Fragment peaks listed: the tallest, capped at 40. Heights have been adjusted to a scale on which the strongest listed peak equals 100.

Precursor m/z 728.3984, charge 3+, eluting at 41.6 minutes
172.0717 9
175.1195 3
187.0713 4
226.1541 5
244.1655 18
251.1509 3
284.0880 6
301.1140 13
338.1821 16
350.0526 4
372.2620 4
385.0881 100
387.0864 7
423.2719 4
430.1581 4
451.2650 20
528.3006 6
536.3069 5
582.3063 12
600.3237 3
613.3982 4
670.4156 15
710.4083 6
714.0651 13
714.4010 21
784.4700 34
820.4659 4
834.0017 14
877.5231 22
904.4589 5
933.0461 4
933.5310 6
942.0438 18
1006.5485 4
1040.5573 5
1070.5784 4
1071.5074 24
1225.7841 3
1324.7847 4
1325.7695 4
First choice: NGEESVIDNPYLRPVKKPK
Confidence: secure
Modifications: none; Calculated monoisotopic mass: 2182.1746 Da; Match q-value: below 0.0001; Protein: Transcription initiation factor TFIID subunit 8 (Taf8, Q9EQH4); Protein's organism: Mus musculus; Precursor neutral mass: 2182.173 Da; Stretches of unproven order: N1-G2, I7-D8, P10-K16, P18-K19
Assignments:
244.1655 y2
372.2620 y3
1225.7841 y10
613.3982 y10^2+
670.4156 y11^2+
784.4700 y13^2+
834.0017 y14^2+
877.5231 y15^2+
942.0438 y16^2+
172.0717 b2
301.1140 b3
430.1581 b4
226.1541 y2-H2O
933.0461 y16-H2O^2+
933.5310 y16-NH3^2+
284.0880 b3-NH3

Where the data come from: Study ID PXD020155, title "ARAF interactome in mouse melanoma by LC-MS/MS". Taxonomy: Mus musculus. Recorded for this sample: strain: NRAS-mutated mouse melanoma cells; material: cultured melanoma cells; medium: HAM F-12 with 10% fetal bovine serum; extract: anti-ARAF immunoprecipitation, on-bead tryptic digest. The protease here was trypsin. Mass spectrometer Q Exactive HF-X, fragmentation HCD.